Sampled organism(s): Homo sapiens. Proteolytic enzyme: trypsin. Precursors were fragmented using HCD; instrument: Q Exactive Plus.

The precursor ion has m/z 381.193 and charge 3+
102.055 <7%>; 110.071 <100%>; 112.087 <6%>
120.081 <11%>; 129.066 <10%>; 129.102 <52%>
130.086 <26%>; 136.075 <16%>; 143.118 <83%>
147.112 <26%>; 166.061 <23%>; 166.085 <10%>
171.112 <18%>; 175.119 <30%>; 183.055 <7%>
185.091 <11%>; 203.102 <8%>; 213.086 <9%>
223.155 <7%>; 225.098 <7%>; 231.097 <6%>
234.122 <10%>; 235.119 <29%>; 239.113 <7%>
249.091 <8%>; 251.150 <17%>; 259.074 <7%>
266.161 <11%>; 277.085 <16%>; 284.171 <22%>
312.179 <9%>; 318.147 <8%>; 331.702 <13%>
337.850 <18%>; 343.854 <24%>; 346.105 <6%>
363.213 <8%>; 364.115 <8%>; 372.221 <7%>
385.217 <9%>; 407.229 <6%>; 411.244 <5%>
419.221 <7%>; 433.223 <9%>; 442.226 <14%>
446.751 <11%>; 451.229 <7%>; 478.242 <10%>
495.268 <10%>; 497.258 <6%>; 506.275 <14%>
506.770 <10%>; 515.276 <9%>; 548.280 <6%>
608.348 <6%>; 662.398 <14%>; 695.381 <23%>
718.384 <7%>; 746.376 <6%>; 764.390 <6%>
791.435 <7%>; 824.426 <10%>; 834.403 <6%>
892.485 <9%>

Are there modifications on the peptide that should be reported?
Yes. What should be reported: oxidation on M3.

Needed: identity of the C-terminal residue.
That is lysine (K).

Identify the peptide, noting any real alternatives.
#1 AVM(+15.99)ESINPHK, very high, 99%

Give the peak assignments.
m/z 147.112: y1
m/z 284.171: y2
m/z 495.268: y4
m/z 608.348: y5
m/z 695.381: y6
m/z 824.426: y7
m/z 171.112: b2
m/z 318.147: b3
m/z 129.102: y1-H2O
m/z 130.086: y1-NH3
m/z 266.161: y2-H2O
m/z 363.213: y3-H2O
m/z 478.242: y4-NH3
m/z 143.118: a2
m/z 346.105: internal-M(+15.99)ES-H2O
m/z 364.115: internal-M(+15.99)ES
m/z 102.055: imm(E)
m/z 110.071: imm(H)

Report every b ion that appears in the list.
b2 and b3.

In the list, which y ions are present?
y1, y2, y4, y5, y6 and y7.

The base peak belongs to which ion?
Peak at m/z 110.071, assigned imm(H): the immonium ion of histidine.